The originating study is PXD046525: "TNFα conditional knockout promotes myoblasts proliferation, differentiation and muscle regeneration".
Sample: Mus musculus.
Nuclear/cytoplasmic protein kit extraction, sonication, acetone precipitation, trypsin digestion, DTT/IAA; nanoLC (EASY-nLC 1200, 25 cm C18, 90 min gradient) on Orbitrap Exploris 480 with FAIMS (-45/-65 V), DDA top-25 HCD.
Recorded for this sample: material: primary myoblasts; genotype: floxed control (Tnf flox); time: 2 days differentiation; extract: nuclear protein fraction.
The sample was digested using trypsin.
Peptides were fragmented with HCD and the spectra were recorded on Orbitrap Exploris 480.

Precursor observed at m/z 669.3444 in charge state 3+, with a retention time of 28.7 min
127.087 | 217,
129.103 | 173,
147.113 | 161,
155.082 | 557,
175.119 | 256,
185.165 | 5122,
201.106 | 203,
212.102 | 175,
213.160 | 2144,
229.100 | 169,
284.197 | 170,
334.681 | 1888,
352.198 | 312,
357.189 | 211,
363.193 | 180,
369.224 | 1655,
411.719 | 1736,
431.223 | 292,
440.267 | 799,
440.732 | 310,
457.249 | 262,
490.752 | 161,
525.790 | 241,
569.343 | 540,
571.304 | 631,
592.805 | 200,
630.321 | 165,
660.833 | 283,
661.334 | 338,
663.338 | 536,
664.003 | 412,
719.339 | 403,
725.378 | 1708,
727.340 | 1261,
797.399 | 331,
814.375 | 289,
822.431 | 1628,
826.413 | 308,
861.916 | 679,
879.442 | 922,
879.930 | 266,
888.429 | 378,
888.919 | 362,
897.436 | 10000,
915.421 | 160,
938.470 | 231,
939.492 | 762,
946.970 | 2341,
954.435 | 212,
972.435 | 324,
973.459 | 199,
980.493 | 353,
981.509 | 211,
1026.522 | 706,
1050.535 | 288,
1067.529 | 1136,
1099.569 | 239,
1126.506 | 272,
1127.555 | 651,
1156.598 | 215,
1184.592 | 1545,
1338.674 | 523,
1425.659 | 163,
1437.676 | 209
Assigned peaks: PG-CO internal (127.09) | PG internal (155.08) | y1 (175.12) | a2 (185.17) | PM-CO internal (201.11) | GPG internal (212.10) | b2 (213.16) | PM internal (229.10) | b3 (284.20) | y6++ (334.68) | y3-NH3 (352.20) | AER internal (357.19) | y7++ (363.19) | y3 (369.22) | y8++ (411.72) | y4 (440.27) | y10++ (490.75) | b5 (569.34) | y5 (571.30) | b12++ (592.81) | b14-H2O++ (660.83) | b14-H2O++ iso1 (661.33) | precursor-H2O+++ (663.34) | y15++ (719.34) | y7 (725.38) | y16++ (797.40) | y8 (822.43) | y17++ (861.92) | y9 (879.44) | y18-H2O++ (888.43) | y18-NH3++ (888.92) | y18++ (897.44) | b9 (939.49) | y19++ (946.97) | y10 (980.49) | b10 (1026.52) | y11 (1067.53) | a11 (1099.57) | b11 (1127.56) | a12 (1156.60) | b12 (1184.59) | b14 (1338.67) | y15 (1437.68)
Hits:
1. IVAERPGTN[Deamidated]STGPGPMAPPR, 0.95
Mods: deamidation on N9 | Precursor mass error: +3.1 ppm | Share of listed intensity explained: 88% | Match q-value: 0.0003 | Organism: Mus musculus | Order taken from the database: P6-N9